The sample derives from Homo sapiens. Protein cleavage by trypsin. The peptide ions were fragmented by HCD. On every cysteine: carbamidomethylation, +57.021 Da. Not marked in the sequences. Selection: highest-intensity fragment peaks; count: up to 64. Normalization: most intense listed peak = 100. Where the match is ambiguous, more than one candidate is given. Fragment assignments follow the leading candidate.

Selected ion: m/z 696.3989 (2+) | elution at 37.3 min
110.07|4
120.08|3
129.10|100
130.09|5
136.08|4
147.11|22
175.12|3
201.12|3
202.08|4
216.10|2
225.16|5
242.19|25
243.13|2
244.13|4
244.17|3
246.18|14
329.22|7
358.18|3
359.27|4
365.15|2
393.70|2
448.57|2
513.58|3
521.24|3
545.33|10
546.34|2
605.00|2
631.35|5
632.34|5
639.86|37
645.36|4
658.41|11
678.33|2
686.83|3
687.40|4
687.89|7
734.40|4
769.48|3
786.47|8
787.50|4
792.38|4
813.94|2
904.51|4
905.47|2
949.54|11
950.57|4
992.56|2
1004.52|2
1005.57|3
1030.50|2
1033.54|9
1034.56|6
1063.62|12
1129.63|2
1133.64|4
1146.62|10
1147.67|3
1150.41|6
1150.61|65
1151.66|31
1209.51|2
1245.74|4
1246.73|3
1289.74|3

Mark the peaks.
* 147.11 = y1+ +K
* 246.18 = y2+ +V
* 359.27 = y3+ +L
* 545.33 = y5+ +GE
* 658.41 = y6+ +L
* 786.47 = y7+ +Q
* 949.54 = y8+ +Y
* 1150.61 = y10+ +SN
* 639.86 = y11++ +K
* 242.19 = b2+ +LK
* 329.22 = b3+ +S
* 1033.54 = b9+
* 1146.62 = b10+ +L
* 129.10 = y1-H2O+
* 130.09 = y1-NH3+
* 225.16 = b2-NH3+
* 687.89 = parent-NH3++
* 202.08 = int SN
* 243.13 = int EL
* 365.15 = int SNY
* 136.08 = Imm-Y

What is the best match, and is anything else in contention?
LKSNYQLGELVK
Probability correct: 0.99

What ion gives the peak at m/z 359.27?
The peak at m/z 359.27 is the ion y3+, which here means the last 3 residues (LVK), charge 1+.